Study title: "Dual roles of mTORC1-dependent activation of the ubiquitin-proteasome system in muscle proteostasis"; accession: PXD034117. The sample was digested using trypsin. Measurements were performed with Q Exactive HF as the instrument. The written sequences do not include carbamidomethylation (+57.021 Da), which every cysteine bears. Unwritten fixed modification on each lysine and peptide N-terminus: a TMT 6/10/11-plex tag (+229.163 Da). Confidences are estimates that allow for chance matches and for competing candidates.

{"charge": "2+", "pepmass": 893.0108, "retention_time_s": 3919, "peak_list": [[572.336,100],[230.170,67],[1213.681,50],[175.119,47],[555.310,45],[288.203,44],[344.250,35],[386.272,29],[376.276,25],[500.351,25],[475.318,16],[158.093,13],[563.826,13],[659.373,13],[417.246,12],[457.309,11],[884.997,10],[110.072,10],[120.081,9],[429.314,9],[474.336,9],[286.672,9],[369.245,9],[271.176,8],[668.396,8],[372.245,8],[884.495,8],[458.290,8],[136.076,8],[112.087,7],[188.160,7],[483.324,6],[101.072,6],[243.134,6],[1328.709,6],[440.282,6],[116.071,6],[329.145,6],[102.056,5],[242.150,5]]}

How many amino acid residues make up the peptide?
13 residues long.

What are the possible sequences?
RAN(+0.98)LLQAEIEELR, 0.99

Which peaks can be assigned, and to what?
y1	175.119
y2	288.203
y3	417.246
y5	659.373
y10	1213.681
y11	1328.709
b1	386.272
b2	457.309
b3	572.336
b8++	563.826
y1-NH3	158.093
y2-NH3	271.176
b2-NH3	440.282
b3-NH3	555.310
b4-NH3	668.396
a2	429.314
precursor-NH3++	884.495
internal-LQ	242.150
internal-EI	243.134
internal-QAE	329.145
imm. Q	101.072
imm. E	102.056
imm. R-NH3	112.087
whole tag	230.170
precursor-NH3++ isotope	884.997